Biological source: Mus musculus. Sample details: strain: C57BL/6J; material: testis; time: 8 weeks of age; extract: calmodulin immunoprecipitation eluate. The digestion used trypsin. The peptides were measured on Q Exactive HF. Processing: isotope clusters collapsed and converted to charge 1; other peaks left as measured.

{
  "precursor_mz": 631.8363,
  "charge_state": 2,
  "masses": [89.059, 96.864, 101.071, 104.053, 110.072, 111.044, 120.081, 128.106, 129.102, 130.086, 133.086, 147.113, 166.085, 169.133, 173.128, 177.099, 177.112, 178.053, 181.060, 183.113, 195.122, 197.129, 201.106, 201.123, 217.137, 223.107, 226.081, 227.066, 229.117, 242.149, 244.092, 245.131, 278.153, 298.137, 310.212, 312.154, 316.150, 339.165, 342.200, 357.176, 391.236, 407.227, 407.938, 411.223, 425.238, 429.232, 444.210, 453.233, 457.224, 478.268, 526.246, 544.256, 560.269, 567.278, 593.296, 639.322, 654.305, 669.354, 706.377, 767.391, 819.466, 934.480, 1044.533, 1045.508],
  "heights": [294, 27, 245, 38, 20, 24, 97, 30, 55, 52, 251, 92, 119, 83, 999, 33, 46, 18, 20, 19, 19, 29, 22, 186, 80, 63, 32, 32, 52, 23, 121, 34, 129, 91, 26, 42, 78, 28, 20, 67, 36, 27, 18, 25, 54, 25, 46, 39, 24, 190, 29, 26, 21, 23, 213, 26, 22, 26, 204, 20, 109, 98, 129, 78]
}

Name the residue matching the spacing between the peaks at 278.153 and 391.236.
Observed difference: 113.083. Matching residue: leucine or isoleucine (L/I). Residue mass: 113.084.

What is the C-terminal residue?
Lysine, written K.

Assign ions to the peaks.
147.113 y1 +K
278.153 y2 +M
391.236 y3 +L
478.268 y4 +S
593.296 y5 +D
706.377 y6 +I
819.466 y7 +L
201.123 b2 +SL
444.210 b4 +QD
129.102 y1-H2O
130.086 y1-NH3
1044.533 y9-H2O
183.113 b2-H2O
312.154 b3-NH3
767.391 b7-H2O
173.128 a2
217.137 internal-LM-CO
229.117 internal-DL
242.149 internal-LQ
244.092 internal-QD
245.131 internal-LM
298.137 internal-IDS-H2O
316.150 internal-IDS
342.200 internal-DLI
357.176 internal-LQD
429.232 internal-LIDS
101.071 immonium Q
104.053 immonium M

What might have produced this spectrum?
SLQDLIDSLMK
Conf.: near certain

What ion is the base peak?
You are looking at a2 at m/z 173.128, which corresponds to the first 2 residues (SL), charge 1+, minus CO.